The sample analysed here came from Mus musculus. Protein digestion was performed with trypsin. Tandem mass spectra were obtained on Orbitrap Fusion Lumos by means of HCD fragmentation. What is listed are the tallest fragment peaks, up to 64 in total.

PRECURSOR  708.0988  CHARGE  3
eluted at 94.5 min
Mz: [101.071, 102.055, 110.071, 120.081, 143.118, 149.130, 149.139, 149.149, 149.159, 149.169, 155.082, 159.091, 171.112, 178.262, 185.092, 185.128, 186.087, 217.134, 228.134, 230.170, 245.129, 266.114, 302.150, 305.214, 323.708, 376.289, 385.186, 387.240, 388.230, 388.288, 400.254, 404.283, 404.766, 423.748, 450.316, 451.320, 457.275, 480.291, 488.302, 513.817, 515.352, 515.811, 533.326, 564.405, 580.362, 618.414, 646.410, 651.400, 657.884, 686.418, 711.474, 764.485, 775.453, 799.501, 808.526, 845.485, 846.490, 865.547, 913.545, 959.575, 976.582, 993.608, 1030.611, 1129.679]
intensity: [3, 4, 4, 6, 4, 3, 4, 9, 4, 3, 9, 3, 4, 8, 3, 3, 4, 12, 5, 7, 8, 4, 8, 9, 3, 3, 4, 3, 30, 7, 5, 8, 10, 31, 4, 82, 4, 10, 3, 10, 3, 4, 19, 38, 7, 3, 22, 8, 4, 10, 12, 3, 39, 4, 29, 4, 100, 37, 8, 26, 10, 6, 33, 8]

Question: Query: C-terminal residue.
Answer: The residue is lysine (K).

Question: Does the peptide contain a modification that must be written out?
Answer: Yes. Reportable: a TMTpro tag on the N-terminus and a TMTpro tag on K14.

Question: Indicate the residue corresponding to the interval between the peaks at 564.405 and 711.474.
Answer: Difference 147.069, in line with phenylalanine (F) (residue mass 147.068).

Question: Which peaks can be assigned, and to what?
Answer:
m/z 451.320: y(1) +K(tmtpro)
m/z 564.405: y(2) +I
m/z 711.474: y(3) +F
m/z 808.526: y(4) +P
m/z 404.766: y(4)++
m/z 865.547: y(5) +G
m/z 993.608: y(6) +Q
m/z 404.283: b(1) +(tmtpro)-V
m/z 533.326: b(2) +E
m/z 646.410: b(3) +I
m/z 775.453: b(4) +E
m/z 846.490: b(5) +A
m/z 959.575: b(6) +I
m/z 1030.611: b(7) +A
m/z 1129.679: b(8) +V
m/z 976.582: y(6)-NH3
m/z 376.289: a(1)
m/z 618.414: a(3)
m/z 143.118: internal-AV-CO
m/z 155.082: internal-GP
m/z 171.112: internal-AV
m/z 185.128: internal-AI
m/z 186.087: internal-QG
m/z 217.134: internal-PF-CO
m/z 228.134: internal-VQ
m/z 245.129: internal-PF
m/z 302.150: internal-GPF
m/z 101.071: Q immonium
m/z 102.055: E immonium
m/z 120.081: F immonium
m/z 305.214: whole tag

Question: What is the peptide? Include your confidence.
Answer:
  (tmtpro)-VEIEAIAVQGPFIK(tmtpro) (almost certain)

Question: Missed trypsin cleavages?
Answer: No, none.